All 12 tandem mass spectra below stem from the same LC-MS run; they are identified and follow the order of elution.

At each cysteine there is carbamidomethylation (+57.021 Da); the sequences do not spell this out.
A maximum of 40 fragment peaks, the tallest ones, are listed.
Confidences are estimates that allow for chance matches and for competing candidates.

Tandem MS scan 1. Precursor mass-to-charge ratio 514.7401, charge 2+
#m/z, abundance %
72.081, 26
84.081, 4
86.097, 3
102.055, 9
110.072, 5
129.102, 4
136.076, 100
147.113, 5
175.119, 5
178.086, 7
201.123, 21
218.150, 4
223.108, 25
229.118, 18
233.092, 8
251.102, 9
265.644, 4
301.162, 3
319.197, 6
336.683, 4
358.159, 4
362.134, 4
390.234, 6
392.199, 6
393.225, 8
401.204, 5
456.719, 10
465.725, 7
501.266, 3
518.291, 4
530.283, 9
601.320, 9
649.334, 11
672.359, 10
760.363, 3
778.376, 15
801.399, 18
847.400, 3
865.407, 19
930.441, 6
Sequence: YSEMQATAK
How sure: near certain, 99%
Matched intensity: 61%
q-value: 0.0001
Observed mass: 1027.466 Da
Order not shown by the fragments: none
Peak identities: 136.076 immonium Y | 223.108 a(2) | 201.123 y(2)-NH3 | 865.407 y(8) | 778.376 y(7) | 649.334 y(6) | 251.102 b(2) | 102.055 immonium E | 233.092 b(2)-H2O | 319.197 y(3) | 390.234 y(4) | 147.113 y(1) | 129.102 y(1)-H2O | 218.150 y(2) | 518.291 y(5) | 84.081 immonium K-NH3 | 362.134 b(3)-H2O | 760.363 y(7)-H2O | 847.400 y(8)-H2O | 501.266 y(5)-NH3
Another precursor seems to contribute: VEEAAHAFR [z=2] - 175.119 y(1) | 229.118 b(2) | 358.159 b(3) | 393.225 y(3) | 530.283 y(4) | 601.320 y(5) | 672.359 y(6) | 801.399 y(7) | 930.441 y(8)

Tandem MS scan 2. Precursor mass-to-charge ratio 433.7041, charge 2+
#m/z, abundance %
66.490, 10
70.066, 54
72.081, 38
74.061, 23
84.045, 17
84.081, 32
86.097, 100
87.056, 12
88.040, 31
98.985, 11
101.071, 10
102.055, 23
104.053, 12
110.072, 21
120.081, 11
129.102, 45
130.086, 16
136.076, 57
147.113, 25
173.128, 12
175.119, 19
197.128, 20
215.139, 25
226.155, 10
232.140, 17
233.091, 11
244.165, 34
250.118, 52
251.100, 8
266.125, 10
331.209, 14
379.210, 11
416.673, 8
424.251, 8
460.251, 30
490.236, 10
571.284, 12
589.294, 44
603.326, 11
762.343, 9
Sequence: NYEEVGR
How sure: near certain, 99%
Matched intensity: 36%
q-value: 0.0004
Observed mass: 865.394 Da
Order not shown by the fragments: N1-Y2
Peak identities: 136.076 immonium Y | 250.118 a(2) | 589.294 y(5) | 72.081 immonium V | 460.251 y(4) | 102.055 immonium E | 175.119 y(1) | 84.045 immonium E-H2O | 232.140 y(2) | 331.209 y(3) | 87.056 a(1) | 571.284 y(5)-H2O

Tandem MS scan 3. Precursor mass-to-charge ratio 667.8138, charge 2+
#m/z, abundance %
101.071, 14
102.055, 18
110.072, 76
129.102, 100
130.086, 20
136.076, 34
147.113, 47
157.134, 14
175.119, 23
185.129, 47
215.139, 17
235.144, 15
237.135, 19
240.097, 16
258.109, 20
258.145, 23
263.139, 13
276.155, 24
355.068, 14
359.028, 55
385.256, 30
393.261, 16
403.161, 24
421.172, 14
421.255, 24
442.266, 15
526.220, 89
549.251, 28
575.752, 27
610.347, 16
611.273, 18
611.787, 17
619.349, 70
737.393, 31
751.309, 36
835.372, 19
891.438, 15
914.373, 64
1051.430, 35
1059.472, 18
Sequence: IAVHYSDSGEEK
How sure: near certain, 99%
Matched intensity: 64%
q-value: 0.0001
Observed mass: 1333.613 Da
Order not shown by the fragments: S6-D7, S8-E10
Peak identities: 129.102 y(1)-H2O | 526.220 y(9)^2 | 110.072 immonium H | 914.373 y(8) | 185.129 b(2) | 147.113 y(1) | 751.309 y(7) | 1051.430 y(9) | 136.076 immonium Y | 549.251 y(5) | 575.752 y(10)^2 | 276.155 y(2) | 421.255 b(4) | 258.145 y(2)-H2O | 130.086 y(1)-NH3 | 237.135 internal-VH | 611.273 y(11)^2 | 1059.472 b(10) | 102.055 immonium E | 393.261 a(4) | 157.134 a(2)

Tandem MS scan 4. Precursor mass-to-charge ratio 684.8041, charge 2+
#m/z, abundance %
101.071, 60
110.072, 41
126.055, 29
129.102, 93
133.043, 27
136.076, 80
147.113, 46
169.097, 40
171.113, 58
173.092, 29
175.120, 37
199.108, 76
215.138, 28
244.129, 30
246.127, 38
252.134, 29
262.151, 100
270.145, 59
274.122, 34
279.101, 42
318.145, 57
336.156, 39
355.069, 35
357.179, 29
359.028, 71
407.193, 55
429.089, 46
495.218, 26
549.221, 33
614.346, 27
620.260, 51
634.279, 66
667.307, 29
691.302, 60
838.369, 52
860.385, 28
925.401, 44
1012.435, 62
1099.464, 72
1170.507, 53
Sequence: TPASSSFAAGDDSR
How sure: near certain, 99%
Matched intensity: 48%
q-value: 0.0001
Observed mass: 1367.594 Da
Order not shown by the fragments: G10-D12
Peak identities: 262.151 y(2) | 199.108 b(2) | 1099.464 y(11) | 634.279 y(13)^2 | 1012.435 y(10) | 691.302 y(7) | 270.145 b(3) | 171.113 a(2) | 1170.507 y(12) | 838.369 y(8) | 620.260 y(6) | 925.401 y(9) | 169.097 internal-PA | 175.120 y(1) | 549.221 y(5) | 252.134 b(3)-H2O | 357.179 b(4)

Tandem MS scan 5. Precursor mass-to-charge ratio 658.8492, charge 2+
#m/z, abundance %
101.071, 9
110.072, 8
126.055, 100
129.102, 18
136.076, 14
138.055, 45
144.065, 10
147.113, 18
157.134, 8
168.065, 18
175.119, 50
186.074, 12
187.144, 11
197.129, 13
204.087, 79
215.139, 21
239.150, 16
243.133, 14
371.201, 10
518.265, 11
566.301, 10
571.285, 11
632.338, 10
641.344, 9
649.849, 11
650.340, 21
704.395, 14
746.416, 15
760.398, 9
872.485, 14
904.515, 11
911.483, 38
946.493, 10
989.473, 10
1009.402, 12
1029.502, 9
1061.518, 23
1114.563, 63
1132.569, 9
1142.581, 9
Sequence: VRDAESVSNALR
How sure: very likely, 90%
Matched intensity: 23%
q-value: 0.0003
Observed mass: 1315.684 Da
Order not shown by the fragments: V1-R2, A4-E5, S6-A10
Peak identities: 175.119 y(1) | 1061.518 y(10) | 650.340 precursor-NH3^2 | 239.150 b(2)-NH3 | 746.416 y(7) | 649.849 precursor-H2O^2 | 571.285 b(5) | 371.201 b(3) | 946.493 y(9) | 1029.502 b(10) | 1142.581 b(11)

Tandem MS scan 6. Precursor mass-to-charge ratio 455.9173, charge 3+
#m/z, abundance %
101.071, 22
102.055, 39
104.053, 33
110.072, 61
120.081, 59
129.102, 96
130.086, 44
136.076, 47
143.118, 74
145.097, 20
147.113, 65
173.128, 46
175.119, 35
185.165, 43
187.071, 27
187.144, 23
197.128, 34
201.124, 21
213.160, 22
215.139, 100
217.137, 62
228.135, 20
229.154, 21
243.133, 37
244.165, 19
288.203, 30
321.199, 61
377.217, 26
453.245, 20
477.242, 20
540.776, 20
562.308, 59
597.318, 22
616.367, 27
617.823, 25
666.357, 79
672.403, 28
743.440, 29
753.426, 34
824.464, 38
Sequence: LEGEIAHLEQVK
How sure: very likely, 90%
Matched intensity: 44%
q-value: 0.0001
Observed mass: 1364.730 Da
Order not shown by the fragments: L1-E2, G3-I5, L8-V11
Peak identities: 215.139 a(2) | 129.102 y(1)-H2O | 147.113 y(1) | 110.072 immonium H | 562.308 y(10)^2 | 130.086 y(1)-NH3 | 102.055 immonium E | 824.464 y(7) | 243.133 b(2) | 753.426 y(6) | 616.367 y(5) | 377.217 y(6)^2 | 617.823 y(11)-H2O^2 | 101.071 immonium Q | 229.154 y(2)-NH3

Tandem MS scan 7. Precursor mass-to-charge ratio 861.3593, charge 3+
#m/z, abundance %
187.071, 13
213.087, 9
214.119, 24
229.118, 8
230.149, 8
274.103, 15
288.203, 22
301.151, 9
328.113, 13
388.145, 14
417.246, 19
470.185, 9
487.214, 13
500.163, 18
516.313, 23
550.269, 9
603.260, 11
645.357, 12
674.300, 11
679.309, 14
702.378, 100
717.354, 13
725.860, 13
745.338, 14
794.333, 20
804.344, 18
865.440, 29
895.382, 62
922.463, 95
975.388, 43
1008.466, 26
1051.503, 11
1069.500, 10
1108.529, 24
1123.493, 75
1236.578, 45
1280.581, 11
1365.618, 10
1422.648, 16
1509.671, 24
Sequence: TKEEDAADDPDDGDGEGYGEVEIR
How sure: near certain, 99%
Matched intensity: 55%
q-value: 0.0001
Observed mass: 2581.056 Da
Order not shown by the fragments: T1-K2, E3-D5, P10-D12, G13-D14, I23-R24
Peak identities: 702.378 y(6) | 922.463 y(8) | 975.388 b(9) | 865.440 y(7) | 1108.529 y(10) | 516.313 y(4) | 288.203 y(2) | 417.246 y(3) | 804.344 y(15)^2 | 500.163 internal-PDDGD | 745.338 b(7) | 328.113 internal-DDP | 187.071 internal-DA | 645.357 y(5) | 1051.503 y(9) | 603.260 b(5) | 674.300 b(6) | 1280.581 y(12) | 213.087 internal-DP | 229.118 internal-EV | 230.149 b(2)
Another precursor seems to contribute: VNSGEIDITDESCGVK [z=2] - 214.119 b(2) | 301.151 b(3) | 487.214 b(5) | 550.269 y(5) | 679.309 y(6) | 794.333 y(7) | 895.382 y(8) | 1008.466 y(9) | 1123.493 y(10) | 1236.578 y(11) | 1365.618 y(12) | 1422.648 y(13) | 1509.671 y(14)

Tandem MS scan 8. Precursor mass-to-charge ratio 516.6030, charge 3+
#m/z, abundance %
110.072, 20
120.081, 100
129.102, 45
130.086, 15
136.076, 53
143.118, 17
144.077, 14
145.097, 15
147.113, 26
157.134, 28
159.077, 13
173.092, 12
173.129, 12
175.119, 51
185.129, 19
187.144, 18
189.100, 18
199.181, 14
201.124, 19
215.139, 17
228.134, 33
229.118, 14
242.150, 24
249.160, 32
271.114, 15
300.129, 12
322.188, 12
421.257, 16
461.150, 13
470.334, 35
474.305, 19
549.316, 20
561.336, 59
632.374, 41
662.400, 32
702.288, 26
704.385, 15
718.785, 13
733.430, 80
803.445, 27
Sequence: IQTEDDITASTVVR
How sure: near certain, 99%
Matched intensity: 22%
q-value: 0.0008
Observed mass: 1546.787 Da
Order not shown by the fragments: I1-Q2, T3-D6, I7-T8, T11-V13
Peak identities: 561.336 y(5) | 175.119 y(1) | 632.374 y(6) | 702.288 b(6) | 242.150 b(2) | 474.305 y(4) | 461.150 internal-TEDD

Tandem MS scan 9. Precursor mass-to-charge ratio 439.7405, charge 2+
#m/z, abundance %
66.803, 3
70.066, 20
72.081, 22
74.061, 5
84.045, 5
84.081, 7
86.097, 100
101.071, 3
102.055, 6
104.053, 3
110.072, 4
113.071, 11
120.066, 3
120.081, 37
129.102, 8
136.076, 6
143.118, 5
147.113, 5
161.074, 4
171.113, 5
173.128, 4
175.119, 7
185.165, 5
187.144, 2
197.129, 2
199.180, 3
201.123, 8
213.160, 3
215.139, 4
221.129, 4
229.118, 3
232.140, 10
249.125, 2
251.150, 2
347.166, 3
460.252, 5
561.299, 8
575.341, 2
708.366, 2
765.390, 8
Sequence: LGFTLDGR
How sure: near certain, 99%
Matched intensity: 63%
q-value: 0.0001
Observed mass: 877.466 Da
Order not shown by the fragments: none
Peak identities: 86.097 immonium L/I | 120.081 immonium F | 232.140 y(2) | 561.299 y(5) | 201.123 internal-LD-CO | 765.390 y(7) | 175.119 y(1) | 460.252 y(4) | 143.118 a(2) | 171.113 b(2) | 74.061 immonium T | 215.139 internal-TL | 221.129 internal-FT-CO | 229.118 internal-LD | 347.166 y(3) | 708.366 y(6) | 197.129 internal-TL-H2O | 249.125 internal-FT | 187.144 internal-TL-CO

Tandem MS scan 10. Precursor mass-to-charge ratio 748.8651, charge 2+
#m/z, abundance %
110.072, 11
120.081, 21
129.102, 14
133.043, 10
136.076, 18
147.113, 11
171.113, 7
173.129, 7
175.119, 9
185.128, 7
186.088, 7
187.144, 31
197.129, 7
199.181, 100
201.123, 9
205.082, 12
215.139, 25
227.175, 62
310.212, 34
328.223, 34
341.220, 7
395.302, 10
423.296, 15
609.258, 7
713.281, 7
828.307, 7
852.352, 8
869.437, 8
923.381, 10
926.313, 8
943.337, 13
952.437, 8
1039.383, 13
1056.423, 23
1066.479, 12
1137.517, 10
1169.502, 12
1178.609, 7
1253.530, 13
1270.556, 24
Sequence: ILTILDDHQENAD
How sure: near certain, 99%
Matched intensity: 69%
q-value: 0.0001
Observed mass: 1495.716 Da
Order not shown by the fragments: H8-E10, A12-D13
Peak identities: 199.181 a(2) | 227.175 b(2) | 310.212 b(3)-H2O | 328.223 b(3) | 187.144 internal-LT-CO | 215.139 internal-LT | 1270.556 y(11) | 1056.423 y(9) | 423.296 b(4)-H2O | 1253.530 y(11)-NH3 | 943.337 y(8) | 205.082 y(2) | 1169.502 y(10) | 110.072 immonium H | 926.313 y(8)-NH3 | 186.088 internal-NA | 713.281 y(6) | 828.307 y(7) | 197.129 internal-LT-H2O | 1178.609 b(10)

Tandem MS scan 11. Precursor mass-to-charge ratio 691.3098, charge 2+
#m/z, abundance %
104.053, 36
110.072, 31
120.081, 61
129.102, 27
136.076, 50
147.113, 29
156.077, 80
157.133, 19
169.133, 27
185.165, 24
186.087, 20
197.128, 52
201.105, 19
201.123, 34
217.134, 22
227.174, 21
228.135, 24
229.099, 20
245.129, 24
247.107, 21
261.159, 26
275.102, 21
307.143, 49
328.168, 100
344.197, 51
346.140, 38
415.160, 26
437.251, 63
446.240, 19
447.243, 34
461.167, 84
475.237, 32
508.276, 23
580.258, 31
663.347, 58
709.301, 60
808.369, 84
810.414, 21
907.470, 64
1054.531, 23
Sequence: [-17.0265]-QYADIVECLCK
How sure: near certain, 99%
Matched intensity: 32%
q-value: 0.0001
Observed mass: 1380.605 Da
Order not shown by the fragments: Q1-Y2, C8-L9
Peak identities: 808.369 y(6) | 461.167 b(4) | 709.301 y(5) | 136.076 immonium Y | 307.143 y(2) | 346.140 b(3) | 580.258 y(4) | 147.113 y(1) | 129.102 y(1)-H2O | 275.102 b(2) | 247.107 a(2)

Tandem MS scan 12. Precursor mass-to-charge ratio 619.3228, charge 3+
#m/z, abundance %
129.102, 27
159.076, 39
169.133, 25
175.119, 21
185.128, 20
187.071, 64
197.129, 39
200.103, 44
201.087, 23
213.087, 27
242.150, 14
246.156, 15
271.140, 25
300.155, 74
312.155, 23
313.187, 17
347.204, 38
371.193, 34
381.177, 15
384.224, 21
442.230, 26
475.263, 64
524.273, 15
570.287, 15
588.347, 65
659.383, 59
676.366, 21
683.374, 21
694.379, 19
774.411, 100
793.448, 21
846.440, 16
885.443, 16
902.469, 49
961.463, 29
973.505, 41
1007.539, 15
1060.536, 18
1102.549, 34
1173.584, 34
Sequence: DALAAQLAEAQDALQTAR
How sure: near certain, 99%
Matched intensity: 76%
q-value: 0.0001
Observed mass: 1854.947 Da
Order not shown by the fragments: D1-A2
Peak identities: 774.411 y(7) | 300.155 b(3) | 588.347 y(5) | 187.071 b(2) | 475.263 y(4) | 659.383 y(6) | 902.469 y(8) | 200.103 internal-AQ | 973.505 y(9) | 159.076 a(2) | 347.204 y(3) | 1173.584 y(11) | 371.193 b(4) | 1102.549 y(10) | 442.230 b(5) | 271.140 internal-AAQ | 201.087 internal-AE | 175.119 y(1) | 384.224 internal-LAAQ | 683.374 b(7) | 185.128 internal-AL | 313.187 internal-AQL | 885.443 y(8)-NH3 | 570.287 b(6) | 246.156 y(2) | 242.150 internal-QL

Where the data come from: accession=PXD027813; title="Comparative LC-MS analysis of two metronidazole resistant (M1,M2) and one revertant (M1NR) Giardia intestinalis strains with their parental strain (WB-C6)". Sample species: Giardia lamblia ATCC 50803. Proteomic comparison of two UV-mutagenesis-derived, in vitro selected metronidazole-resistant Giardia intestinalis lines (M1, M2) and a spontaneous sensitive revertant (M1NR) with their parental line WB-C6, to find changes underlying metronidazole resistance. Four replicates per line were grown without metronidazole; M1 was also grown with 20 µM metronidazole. The sample: material: trophozoite cells; medium: TYI-S-33; strain: WB-C6; genotype: parental, metronidazole sensitive. Digestion protease: trypsin. Run on Q Exactive Plus, fragmented with HCD.